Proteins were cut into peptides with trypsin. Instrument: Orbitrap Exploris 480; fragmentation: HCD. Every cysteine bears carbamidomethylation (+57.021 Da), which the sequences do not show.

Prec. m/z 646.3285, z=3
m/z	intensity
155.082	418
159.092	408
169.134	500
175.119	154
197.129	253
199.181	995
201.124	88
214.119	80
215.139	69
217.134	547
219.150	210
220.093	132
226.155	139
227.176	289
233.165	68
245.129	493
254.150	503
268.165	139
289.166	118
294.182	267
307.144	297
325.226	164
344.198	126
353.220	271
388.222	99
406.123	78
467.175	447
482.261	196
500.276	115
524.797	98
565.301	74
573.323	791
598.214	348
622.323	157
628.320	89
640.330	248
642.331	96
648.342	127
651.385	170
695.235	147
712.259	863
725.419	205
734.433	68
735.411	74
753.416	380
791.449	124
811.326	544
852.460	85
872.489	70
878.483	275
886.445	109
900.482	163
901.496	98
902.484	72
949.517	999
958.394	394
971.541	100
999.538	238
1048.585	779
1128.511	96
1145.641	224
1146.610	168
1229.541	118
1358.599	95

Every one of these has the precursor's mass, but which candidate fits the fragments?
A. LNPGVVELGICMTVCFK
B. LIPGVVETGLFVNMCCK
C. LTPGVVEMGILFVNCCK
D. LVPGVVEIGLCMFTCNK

Option B: LIPGVVETGLFVNMCCK.

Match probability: 99%
Identified fragments: 199.181: a2 | 227.176: b2 | 254.150: internal PGV | 268.165: internal IPG | 307.144: y2 | 353.220: internal PGVV | 406.123: internal NMC | 467.175: y3 | 482.261: internal PGVVE | 598.214: y4 | 640.330: precursor-H2O(3+) | 695.235: y5-NH3 | 712.259: y5 | 811.326: y6 | 958.394: y7 | 1128.511: y9 | 1229.541: y10 | 1358.599: y11